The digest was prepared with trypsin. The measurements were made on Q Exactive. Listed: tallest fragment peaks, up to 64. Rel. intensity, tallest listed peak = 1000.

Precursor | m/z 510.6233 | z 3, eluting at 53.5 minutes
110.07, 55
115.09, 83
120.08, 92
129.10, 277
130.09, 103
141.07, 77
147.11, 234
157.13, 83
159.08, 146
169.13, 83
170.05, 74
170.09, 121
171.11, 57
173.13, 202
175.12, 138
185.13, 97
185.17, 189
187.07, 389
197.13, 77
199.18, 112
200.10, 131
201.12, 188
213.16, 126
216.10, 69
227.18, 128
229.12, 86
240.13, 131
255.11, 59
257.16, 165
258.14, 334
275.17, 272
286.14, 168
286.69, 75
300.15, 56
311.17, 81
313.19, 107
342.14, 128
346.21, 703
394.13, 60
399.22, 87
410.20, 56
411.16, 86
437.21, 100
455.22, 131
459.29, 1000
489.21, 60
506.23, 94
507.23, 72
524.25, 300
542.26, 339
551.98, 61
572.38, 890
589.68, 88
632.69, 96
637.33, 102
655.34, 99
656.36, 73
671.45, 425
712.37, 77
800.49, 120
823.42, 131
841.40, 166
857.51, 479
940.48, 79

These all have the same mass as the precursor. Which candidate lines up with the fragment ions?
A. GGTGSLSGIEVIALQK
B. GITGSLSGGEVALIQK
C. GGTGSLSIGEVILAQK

C (GGTGSLSIGEVILAQK). b and y ions with a match: 8 for A, 8 for B and 10 for C.

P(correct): 99%
Peak identities: y4 = 459.29; y5 = 572.38; y3 = 346.21; y8 = 857.51; y6 = 671.45; int. GE = 187.07; b7-H2O = 542.26; y2-NH3 = 258.14; y1-H2O = 129.10; y2 = 275.17; y1 = 147.11; int. SL-CO = 173.13; int. VI-CO = 185.17; int. SL = 201.12; int. GEV = 286.14; b10-H2O = 841.40; y2-H2O = 257.16; int. GT = 159.08; b6-H2O = 455.22; int. AQ = 200.10; b5-H2O = 342.14; int. IL = 227.18; int. VI = 213.16; y7 = 800.49; int. IL-CO = 199.18; int. LAQ = 313.19; y1-NH3 = 130.09; b8-H2O = 655.34; int. LA = 185.13; int. IGEV = 399.22; int. EV = 229.12; int. LA-CO = 157.13; b11-H2O = 940.48; b9-H2O = 712.37; int. GT-H2O = 141.07; y5++ = 286.69; b3 = 216.10; b4-H2O = 255.11; int. IG = 171.11; int. IGE = 300.15